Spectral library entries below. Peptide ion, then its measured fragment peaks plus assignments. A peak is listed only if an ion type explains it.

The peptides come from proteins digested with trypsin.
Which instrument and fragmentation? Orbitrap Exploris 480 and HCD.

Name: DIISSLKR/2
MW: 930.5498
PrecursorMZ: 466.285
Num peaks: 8
175.120 49 y(1)+
201.125 93 a(2)+
229.120 32 b(2)+
295.686 10 y(5)++
352.230 24 y(6)++
503.335 17 y(4)+
590.365 100 y(5)+
703.451 76 y(6)+
Probability: 90%

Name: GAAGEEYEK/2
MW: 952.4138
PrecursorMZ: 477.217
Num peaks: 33
101.072 71 a(2)+
102.056 4 immonium E
115.087 6 internal AA-CO
129.067 77 b(2)+
129.102 8 y(1)-H2O+
130.087 4 y(1)-NH3+
136.077 4 immonium Y
143.083 5 internal AA
147.114 11 y(1)+
159.078 1 internal GE-CO
187.073 8 internal GE
200.104 11 b(3)+
257.126 3 b(4)+
258.111 3 internal AGE
258.148 7 y(2)-H2O+
259.092 2 internal EE
265.119 2 internal EY-CO
275.104 2 internal EY-H2O
276.157 11 y(2)+
293.116 5 internal EY
316.115 7 internal GEE
387.154 4 internal AGEE
413.187 8 y(7)++
422.161 2 internal EEY
439.221 16 y(3)+
468.214 5 parent-H2O++
468.707 1 parent-NH3++
479.182 4 internal GEEY
568.265 18 y(4)+
697.305 18 y(5)+
736.317 6 y(6)-H2O+
754.329 100 y(6)+
825.367 86 y(7)+
Probability: 99%

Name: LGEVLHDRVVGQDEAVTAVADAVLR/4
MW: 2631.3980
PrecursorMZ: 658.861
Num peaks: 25
101.072 6 immonium Q
102.056 7 immonium E
143.119 11 a(2)+
171.114 10 b(2)+
173.092 8 internal TA
175.120 10 y(1)+
387.275 7 y(3)+
458.313 24 y(4)+
516.602 6 b(14)+++
559.824 6 b(10)++
573.340 52 y(5)+
606.989 7 b(17)+++
644.376 80 y(6)+
709.876 18 b(13)++
743.446 39 y(7)+
774.399 50 b(14)++
801.410 11 b(15)-NH3++
809.917 100 b(15)++
814.484 51 y(8)+
859.452 31 b(16)++
900.972 47 b(17)-H2O++
909.977 13 b(17)++
915.532 24 y(9)+
936.495 15 b(18)-H2O++
945.500 11 b(18)++
Probability: 99%